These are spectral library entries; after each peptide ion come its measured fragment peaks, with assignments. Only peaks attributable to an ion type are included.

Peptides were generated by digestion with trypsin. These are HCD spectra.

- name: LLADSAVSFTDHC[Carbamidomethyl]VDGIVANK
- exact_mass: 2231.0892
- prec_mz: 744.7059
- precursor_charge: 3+
Peak m/z	rel_int	label
159.077	0.05	internal SA
187.071	0.05	internal AD
199.181	1.00	a2+
227.176	0.50	b2+
244.129	0.09	y2-NH3+
256.093	0.19	internal ADS-H2O
258.145	0.06	internal SAV
261.156	0.28	y2+
274.104	0.15	internal ADS
286.139	0.04	internal DGI
298.212	0.05	b3+
300.156	0.04	internal LAD
315.165	0.05	y3-NH3+
332.193	0.31	y3+
345.141	0.11	internal ADSA
431.263	0.18	y4+
601.368	0.19	y6+
716.396	0.07	y7+
738.349	0.07	y13++
781.867	0.17	y14++
782.368	0.19	y14++ M+1
815.462	0.05	y8+
831.401	0.10	y15++
866.920	0.08	y16++
910.438	0.11	y17++
967.947	0.11	y18++
975.493	0.10	y9+
994.472	0.09	y19-H2O++
1003.468	0.28	y19++
1112.553	0.09	y10+
1227.578	0.07	y11+
1328.632	0.08	y12+
1475.694	0.05	y13+
1476.685	0.05	y13+ M+1
1562.730	0.15	y14+
Assignment confidence: confident, 99%

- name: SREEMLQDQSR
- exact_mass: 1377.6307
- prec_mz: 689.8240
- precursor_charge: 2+
Peak m/z	rel_int	label
101.072	0.09	imm Q
102.056	0.07	imm E
112.087	0.13	imm R-NH3
158.093	0.16	y1-NH3+
175.119	0.45	y1+
227.115	0.34	b2-NH3+
244.092	0.07	internal QD
244.141	0.11	b2+
245.129	0.06	y2-NH3+
262.152	0.11	y2+
356.155	0.20	b3-NH3+
373.184	0.15	b3+
390.210	1.00	y3+
485.199	0.12	b4-NH3+
502.226	0.17	b4+
505.238	0.09	y4+
637.799	0.08	y10-NH3++
680.817	0.15	precursor-H2O++
681.310	0.17	precursor-NH3++
874.412	0.14	b7+
877.412	0.21	y7+
989.434	0.69	b8+
1006.461	0.13	y8+
1117.482	0.12	b9+
1135.506	0.22	y9+
1204.526	0.09	b10+
Assignment confidence: confident, 99%

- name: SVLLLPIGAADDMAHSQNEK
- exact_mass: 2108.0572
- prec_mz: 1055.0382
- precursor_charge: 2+
Peak m/z	rel_int	label
147.114	0.03	y1+
159.113	0.06	a2+
187.108	0.26	b2+
199.181	0.06	internal LL-CO
227.176	0.13	internal LL
268.166	0.04	internal PIG
282.181	0.10	b3-H2O+
300.192	0.79	b3+
385.281	0.12	a4+
395.266	0.14	b4-H2O+
413.276	0.50	b4+
508.349	0.06	b5-H2O+
526.364	0.06	b5+
605.291	0.11	y5+
687.297	0.08	y13++
742.353	0.17	y6+
792.362	0.27	y15++
813.387	0.07	y7+
848.905	0.06	y16++
944.427	0.07	y8+
1059.455	0.09	y9+
1174.483	0.07	y10+
1245.523	0.07	y11+
1373.586	0.20	y13+
1565.706	0.07	y15-H2O+
1566.687	0.11	y15-NH3+
1583.717	1.00	y15+
1696.804	0.09	y16+
Assignment confidence: confident, 99%